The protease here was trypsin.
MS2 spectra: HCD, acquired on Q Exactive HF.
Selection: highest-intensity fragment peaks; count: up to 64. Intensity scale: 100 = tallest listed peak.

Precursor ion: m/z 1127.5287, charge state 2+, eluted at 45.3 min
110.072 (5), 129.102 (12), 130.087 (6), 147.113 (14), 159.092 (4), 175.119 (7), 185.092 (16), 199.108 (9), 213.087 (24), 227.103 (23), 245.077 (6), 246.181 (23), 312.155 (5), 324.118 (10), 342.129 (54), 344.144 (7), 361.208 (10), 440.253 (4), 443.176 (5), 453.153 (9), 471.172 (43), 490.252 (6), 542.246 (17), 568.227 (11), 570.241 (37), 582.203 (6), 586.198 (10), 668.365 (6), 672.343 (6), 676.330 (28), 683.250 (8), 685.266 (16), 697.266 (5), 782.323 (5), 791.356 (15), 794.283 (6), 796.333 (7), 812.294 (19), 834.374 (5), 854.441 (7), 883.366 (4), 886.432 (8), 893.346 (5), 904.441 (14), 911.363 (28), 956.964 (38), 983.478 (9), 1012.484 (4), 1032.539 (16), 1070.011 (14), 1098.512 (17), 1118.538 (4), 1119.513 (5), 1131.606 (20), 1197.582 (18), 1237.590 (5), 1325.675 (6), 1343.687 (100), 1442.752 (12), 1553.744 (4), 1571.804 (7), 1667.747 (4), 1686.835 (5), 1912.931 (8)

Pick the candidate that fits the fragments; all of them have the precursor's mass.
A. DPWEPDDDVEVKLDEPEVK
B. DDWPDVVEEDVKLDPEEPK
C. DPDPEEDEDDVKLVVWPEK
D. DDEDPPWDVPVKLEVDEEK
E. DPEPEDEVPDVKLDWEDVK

Option E.

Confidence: very high, 99%
Explained peaks:
mz,ion
129.102,y1-H2O
130.087,y1-NH3
147.113,y1
159.092,imm(W)
185.092,a2
199.108,internal PE-CO
213.087,b2
227.103,internal PE
245.077,internal ED
246.181,y2
312.155,internal VPD
324.118,b3-H2O
342.129,b3
344.144,internal DEV
361.208,y3
440.253,internal PDVK
471.172,internal EPED
490.252,y4
568.227,b5
570.241,internal PEDEV
668.365,internal PDVKLD
672.343,y11²⁺
676.330,y5
683.250,b6
697.266,internal PEPEDE
791.356,y6
794.283,b7-H2O
812.294,b7
883.366,a8
886.432,y7-H2O
893.346,b8-H2O
904.441,y7
911.363,b8
956.964,y16²⁺
1012.484,y17-H2O²⁺
1032.539,y8
1070.011,y18²⁺
1131.606,y9
1325.675,y11-H2O
1343.687,y11
1442.752,y12
1571.804,y13
1686.835,y14
1912.931,y16